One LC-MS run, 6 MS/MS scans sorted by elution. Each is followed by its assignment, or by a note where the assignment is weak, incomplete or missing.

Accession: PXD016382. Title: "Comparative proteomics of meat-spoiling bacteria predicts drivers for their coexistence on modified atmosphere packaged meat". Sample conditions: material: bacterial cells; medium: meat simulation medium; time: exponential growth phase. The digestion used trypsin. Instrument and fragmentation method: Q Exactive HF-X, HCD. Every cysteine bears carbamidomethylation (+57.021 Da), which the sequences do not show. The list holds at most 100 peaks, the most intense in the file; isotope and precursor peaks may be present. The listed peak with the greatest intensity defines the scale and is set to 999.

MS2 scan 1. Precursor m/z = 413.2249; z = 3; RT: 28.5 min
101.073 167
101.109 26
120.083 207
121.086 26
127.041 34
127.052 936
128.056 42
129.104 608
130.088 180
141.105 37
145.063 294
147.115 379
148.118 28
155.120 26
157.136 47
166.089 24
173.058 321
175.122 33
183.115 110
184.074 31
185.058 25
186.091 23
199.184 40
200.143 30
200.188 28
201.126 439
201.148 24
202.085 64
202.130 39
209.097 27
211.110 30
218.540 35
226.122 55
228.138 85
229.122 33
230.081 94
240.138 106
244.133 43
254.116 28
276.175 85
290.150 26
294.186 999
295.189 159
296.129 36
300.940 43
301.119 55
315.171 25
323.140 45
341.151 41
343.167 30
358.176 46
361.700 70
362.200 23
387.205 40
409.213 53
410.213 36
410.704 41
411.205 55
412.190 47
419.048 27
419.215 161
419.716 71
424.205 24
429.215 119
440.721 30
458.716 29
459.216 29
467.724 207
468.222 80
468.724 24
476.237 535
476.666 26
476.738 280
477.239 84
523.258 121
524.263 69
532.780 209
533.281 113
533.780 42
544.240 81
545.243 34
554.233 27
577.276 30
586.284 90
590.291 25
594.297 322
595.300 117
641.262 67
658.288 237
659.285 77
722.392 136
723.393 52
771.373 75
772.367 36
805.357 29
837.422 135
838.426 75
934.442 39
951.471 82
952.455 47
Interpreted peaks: no assignments
Putative peptide: unknown

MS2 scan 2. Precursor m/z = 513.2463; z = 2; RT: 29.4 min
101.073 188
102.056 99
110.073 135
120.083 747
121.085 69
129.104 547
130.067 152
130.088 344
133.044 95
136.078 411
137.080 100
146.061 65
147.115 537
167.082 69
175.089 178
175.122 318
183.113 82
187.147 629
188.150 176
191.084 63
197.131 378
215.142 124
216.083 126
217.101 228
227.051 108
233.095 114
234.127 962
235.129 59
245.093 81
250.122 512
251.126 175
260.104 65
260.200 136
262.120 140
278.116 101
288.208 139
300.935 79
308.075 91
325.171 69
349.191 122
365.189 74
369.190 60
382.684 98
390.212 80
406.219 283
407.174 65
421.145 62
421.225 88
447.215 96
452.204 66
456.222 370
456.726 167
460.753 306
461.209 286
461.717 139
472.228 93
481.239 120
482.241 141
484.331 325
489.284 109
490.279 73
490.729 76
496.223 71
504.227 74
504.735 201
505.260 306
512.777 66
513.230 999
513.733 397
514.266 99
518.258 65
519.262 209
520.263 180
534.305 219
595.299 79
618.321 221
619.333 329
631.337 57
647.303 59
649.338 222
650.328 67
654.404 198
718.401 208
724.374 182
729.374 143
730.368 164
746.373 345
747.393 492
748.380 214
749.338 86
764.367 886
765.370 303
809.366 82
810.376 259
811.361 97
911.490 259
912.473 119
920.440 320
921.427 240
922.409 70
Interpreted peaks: no assignments
Putative peptide: no reliable match

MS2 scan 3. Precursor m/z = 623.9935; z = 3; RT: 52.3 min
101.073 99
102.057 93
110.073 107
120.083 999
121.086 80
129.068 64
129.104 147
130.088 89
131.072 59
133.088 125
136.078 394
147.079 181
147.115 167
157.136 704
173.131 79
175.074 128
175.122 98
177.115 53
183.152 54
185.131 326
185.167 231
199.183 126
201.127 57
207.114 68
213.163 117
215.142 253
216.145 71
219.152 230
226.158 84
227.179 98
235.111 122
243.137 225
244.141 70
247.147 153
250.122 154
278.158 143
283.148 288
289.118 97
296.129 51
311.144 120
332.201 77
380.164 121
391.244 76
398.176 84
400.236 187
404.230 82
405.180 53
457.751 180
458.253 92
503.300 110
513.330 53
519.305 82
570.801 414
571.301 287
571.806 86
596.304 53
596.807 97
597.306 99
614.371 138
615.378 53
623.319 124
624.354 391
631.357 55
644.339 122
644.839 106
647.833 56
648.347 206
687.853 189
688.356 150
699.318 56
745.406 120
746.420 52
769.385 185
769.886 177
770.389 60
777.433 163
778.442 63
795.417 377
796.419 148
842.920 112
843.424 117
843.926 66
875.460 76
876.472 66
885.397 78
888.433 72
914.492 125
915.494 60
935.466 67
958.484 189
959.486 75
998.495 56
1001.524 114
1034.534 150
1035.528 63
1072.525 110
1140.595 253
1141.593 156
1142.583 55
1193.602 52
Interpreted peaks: no assignments
Putative peptide: unidentified

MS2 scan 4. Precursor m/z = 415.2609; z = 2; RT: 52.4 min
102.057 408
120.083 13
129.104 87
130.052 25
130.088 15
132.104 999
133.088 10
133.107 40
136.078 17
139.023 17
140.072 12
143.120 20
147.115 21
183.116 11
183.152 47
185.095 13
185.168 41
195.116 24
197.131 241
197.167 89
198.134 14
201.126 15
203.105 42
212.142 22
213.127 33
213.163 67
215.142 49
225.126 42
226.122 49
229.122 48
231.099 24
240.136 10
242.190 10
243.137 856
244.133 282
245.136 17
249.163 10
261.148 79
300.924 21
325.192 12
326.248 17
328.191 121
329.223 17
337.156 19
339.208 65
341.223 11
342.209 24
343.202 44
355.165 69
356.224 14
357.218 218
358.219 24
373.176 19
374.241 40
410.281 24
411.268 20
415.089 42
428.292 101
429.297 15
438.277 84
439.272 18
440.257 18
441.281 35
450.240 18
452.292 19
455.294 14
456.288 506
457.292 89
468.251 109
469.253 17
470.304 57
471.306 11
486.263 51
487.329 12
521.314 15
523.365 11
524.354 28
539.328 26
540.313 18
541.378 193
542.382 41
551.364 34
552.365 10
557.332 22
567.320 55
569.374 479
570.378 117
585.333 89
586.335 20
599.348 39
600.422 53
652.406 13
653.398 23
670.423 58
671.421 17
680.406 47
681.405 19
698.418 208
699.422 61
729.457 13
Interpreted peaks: 102.06 (immonium E) | 132.10 (y1) | 133.11 (y1 M+1) | 185.17 (int(LV-28)) | 201.13 (int(DL-28)) | 213.16 (int(LV)) | 226.12 (b2-18) | 229.12 (int(DL)) | 243.14 (y2-18) | 244.13 (b2) | 245.14 (b2 M+1) | 261.15 (y2) | 326.25 (int(LVI)) | 328.19 (int(DLV)) | 329.22 (a3) | 339.21 (b3-18) | 342.21 (int(VIE)) | 356.22 (y3-18) | 357.22 (b3) | 358.22 (b3 M+1) | 428.29 (a4) | 429.30 (a4 M+1) | 438.28 (b4-18) | 455.29 (y4-18) | 456.29 (b4) | 457.29 (b4 M+1) | 541.38 (a5) | 542.38 (a5 M+1) | 551.36 (b5-18) | 552.37 (b5-18 M+1) | 569.37 (b5) | 570.38 (b5 M+1) | 670.42 (a6) | 671.42 (a6 M+1) | 680.41 (b6-18) | 681.41 (b6-18 M+1) | 698.42 (b6) | 699.42 (b6 M+1)
Putative peptide: KDLVIEL [0.80]

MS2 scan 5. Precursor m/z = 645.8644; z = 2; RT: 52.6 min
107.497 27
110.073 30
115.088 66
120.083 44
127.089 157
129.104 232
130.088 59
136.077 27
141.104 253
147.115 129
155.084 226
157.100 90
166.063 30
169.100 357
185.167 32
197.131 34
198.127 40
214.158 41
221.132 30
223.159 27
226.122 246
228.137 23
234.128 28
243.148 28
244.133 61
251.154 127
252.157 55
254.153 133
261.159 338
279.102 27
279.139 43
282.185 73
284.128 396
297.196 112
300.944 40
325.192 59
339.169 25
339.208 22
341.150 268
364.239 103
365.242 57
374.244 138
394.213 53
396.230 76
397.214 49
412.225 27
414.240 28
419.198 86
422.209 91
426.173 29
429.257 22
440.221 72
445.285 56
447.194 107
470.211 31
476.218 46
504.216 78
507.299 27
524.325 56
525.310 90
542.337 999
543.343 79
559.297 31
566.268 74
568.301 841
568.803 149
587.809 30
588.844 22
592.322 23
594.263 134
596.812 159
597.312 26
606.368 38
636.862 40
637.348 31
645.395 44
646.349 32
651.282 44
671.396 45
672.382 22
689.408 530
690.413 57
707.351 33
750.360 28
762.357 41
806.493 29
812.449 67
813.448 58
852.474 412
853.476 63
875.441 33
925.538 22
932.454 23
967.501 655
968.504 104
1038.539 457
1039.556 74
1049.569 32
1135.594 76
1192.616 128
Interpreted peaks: 120.08 (immonium F) | 129.10 (y1-18) | 130.09 (y1-17) | 147.12 (y1) | 214.16 (a2) | 339.17 (b3-17) | 606.37 (y5) | 636.86 (p-18^2) | 637.35 (p-17^2) | 806.49 (y7) | 1049.57 (y9)
Putative peptide: QLNESIFAQLK [0.30]
Another precursor seems to contribute: VGPADYFPALNK (2+, m/z 646.35): 157.10 (b2) | 254.15 (b3) | 261.16 (y2) | 325.19 (b4) | 374.24 (y3) | 440.22 (b5) | 445.29 (y4) | 542.34 (y5) | 689.41 (y6) | 750.36 (b7) | 852.47 (y7) | 967.50 (y8) | 1038.54 (y9) | 1135.59 (y10) | 1192.62 (y11)

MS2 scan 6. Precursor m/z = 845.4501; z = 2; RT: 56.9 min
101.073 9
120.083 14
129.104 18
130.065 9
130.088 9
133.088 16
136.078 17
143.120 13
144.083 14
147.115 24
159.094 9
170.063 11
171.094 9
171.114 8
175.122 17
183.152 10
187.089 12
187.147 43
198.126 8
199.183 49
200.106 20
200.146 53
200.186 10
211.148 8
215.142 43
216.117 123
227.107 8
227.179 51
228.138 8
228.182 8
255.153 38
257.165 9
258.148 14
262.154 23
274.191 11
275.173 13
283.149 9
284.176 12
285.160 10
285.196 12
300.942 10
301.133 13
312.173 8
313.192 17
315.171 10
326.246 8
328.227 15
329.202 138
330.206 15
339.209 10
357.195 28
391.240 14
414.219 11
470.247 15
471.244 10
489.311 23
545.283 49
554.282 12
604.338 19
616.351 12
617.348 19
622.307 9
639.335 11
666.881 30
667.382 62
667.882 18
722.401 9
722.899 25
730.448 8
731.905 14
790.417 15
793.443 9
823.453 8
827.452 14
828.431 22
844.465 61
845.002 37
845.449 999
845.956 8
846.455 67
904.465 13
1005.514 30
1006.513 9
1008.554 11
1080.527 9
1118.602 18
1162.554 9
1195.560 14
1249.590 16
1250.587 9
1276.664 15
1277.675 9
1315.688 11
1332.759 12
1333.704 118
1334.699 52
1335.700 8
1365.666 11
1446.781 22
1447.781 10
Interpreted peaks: 101.07 (immonium Q) | 120.08 (immonium F) | 129.10 (y1-18) | 130.09 (y1-17) | 136.08 (immonium Y) | 147.12 (y1) | 187.15 (a2) | 215.14 (b2) | 328.23 (b3) | 845.45 (p^2) | 845.96 (p^2 M+1) | 1162.55 (y9) | 1249.59 (y10) | 1250.59 (y10 M+1)
Putative peptide: TIILSGYQEFDYIK [0.65]